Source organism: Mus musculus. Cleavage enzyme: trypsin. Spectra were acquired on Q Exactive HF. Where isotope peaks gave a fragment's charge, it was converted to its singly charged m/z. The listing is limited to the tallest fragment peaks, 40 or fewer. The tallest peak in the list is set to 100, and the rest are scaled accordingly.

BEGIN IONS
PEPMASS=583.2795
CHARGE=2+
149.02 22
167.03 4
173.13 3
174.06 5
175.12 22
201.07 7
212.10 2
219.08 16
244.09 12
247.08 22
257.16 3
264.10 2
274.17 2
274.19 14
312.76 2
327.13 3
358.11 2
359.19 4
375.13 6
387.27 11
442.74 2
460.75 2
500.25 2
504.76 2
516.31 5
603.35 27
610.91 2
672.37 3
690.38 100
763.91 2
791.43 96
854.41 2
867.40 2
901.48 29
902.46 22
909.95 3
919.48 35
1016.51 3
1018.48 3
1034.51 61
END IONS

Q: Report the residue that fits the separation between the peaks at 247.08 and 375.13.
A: The step is 128.05; glutamine (Q) has residue mass 128.06 and matches it.

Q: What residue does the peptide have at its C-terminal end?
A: R, that is, arginine.

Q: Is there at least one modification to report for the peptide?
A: Nope.

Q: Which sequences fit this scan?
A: MDQTSSEIVR - 0.99

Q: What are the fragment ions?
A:
175.12  y1
219.08  a2
244.09  int(DQ)
247.08  b2
257.16  y2-NH3
274.19  y2
358.11  b3-NH3
375.13  b3
387.27  y3
516.31  y4
603.35  y5
672.37  y6-H2O
690.38  y6
791.43  y7
901.48  y8-H2O
902.46  y8-NH3
919.48  y8
1016.51  y9-H2O
1034.51  y9

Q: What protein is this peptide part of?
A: DNA-directed RNA polymerase III subunit RPC3 (Polr3c, Q9D483), residues 258 to 267.

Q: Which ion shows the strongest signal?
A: Assignment for m/z 690.38: y6, i.e. the last 6 residues (SSEIVR), charge 1+.

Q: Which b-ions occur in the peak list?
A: b2 and b3.

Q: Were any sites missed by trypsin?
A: No missed sites.